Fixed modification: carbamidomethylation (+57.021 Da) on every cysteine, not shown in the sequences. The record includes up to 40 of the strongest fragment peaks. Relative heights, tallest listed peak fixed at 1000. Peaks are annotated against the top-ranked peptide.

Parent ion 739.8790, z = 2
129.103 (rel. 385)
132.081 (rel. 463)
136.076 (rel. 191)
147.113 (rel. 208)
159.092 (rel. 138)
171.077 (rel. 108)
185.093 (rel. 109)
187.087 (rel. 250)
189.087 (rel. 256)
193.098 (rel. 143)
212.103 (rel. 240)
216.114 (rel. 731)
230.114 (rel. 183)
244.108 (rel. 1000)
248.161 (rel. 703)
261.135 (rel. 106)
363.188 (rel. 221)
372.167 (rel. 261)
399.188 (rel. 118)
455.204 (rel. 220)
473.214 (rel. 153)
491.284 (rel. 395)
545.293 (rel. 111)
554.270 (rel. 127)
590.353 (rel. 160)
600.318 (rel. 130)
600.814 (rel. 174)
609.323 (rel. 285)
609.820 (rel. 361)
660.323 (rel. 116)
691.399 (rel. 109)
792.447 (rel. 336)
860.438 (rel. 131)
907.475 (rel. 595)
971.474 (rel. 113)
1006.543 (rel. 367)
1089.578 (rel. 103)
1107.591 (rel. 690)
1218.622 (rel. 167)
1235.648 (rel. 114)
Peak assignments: 147.113 = y1 +K, 248.161 = y2 +T, 363.188 = y3 +D, 491.284 = y4 +K, 590.353 = y5 +V, 691.399 = y6 +T, 792.447 = y7 +T, 907.475 = y8 +D, 1006.543 = y9 +V, 1107.591 = y10 +T, 1235.648 = y11 +Q, 244.108 = b2 +GW, 372.167 = b3 +Q, 473.214 = b4 +T, 129.103 = y1-H2O, 1089.578 = y10-H2O, 545.293 = y10-H2O++, 1218.622 = y11-NH3, 609.323 = y11-H2O++, 609.820 = y11-NH3++, 455.204 = b4-H2O, 554.270 = b5-H2O, 216.114 = a2, 212.103 = internal QT-H2O, 230.114 = internal QT, 159.092 = imm W
Putative peptide: GWQTVDTTVKDTK, probability 99%
Modified residues: none
Molecular formula: C64H103N17O23
Calculated mass: 1477.7413 Da
Precursor error: +1.5 ppm
Intensity explained: 78%
Bonds covered: 11 of 12

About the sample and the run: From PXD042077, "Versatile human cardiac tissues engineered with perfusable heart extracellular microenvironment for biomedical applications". The sample was sourced from Sus scrofa domesticus. Enzyme: trypsin. Measured on Q Exactive HF (HCD).